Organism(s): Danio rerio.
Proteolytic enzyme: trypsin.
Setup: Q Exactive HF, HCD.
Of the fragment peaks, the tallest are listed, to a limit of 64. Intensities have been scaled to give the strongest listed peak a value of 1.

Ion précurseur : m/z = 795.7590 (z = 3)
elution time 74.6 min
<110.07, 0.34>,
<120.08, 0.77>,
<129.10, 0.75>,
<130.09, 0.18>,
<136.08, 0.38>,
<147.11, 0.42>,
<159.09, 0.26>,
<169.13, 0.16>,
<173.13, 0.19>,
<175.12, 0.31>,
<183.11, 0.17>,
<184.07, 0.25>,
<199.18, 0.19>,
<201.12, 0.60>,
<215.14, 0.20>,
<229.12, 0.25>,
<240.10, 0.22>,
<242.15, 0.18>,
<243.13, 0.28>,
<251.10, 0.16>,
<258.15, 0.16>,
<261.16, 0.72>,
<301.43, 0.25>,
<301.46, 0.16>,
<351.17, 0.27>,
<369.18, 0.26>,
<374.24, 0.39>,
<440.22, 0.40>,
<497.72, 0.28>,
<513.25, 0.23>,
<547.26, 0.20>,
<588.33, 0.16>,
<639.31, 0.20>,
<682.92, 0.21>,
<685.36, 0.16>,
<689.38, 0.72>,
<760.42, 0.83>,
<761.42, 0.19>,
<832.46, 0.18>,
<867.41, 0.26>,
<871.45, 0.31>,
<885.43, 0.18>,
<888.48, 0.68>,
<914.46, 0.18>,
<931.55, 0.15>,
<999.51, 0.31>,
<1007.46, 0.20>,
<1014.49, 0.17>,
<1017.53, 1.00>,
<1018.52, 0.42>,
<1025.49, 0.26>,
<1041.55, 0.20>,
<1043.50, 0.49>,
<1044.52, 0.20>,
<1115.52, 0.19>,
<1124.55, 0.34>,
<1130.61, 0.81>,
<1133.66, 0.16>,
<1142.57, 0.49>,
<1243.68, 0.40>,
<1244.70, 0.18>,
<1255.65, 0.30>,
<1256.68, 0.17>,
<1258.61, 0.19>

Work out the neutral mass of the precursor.
2384.255 Da, i.e. (m/z − 1.00728) × 3.

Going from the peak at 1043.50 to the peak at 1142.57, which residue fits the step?
The gap is 99.07, which matches valine (V), residue mass 99.07.

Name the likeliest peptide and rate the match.
EVGTAIDQATGVILEQATDVLNK
Match confidence: 99%

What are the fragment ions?
129.10 [y(1)-H2O], 130.09 [y(1)-NH3], 147.11 [y(1)], 201.12 [a(2)], 215.14 [LE-CO internal], 229.12 [b(2)], 243.13 [LE internal], 258.15 [a(3)], 261.16 [y(2)], 369.18 [b(4)-H2O], 374.24 [y(3)], 440.22 [b(5)-H2O], 588.33 [y(5)], 689.38 [y(6)], 760.42 [y(7)], 867.41 [b(9)-H2O], 871.45 [y(8)-NH3], 885.43 [b(9)], 888.48 [y(8)], 999.51 [y(9)-H2O], 1017.53 [y(9)], 1025.49 [b(11)-H2O], 1041.55 [y(20)-H2O²⁺], 1043.50 [b(11)], 1124.55 [b(12)-H2O], 1130.61 [y(10)], 1142.57 [b(12)], 1243.68 [y(11)], 1255.65 [b(13)]

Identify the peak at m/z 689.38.
It is y(6) at m/z 689.38: the last 6 residues (TDVLNK), charge 1+.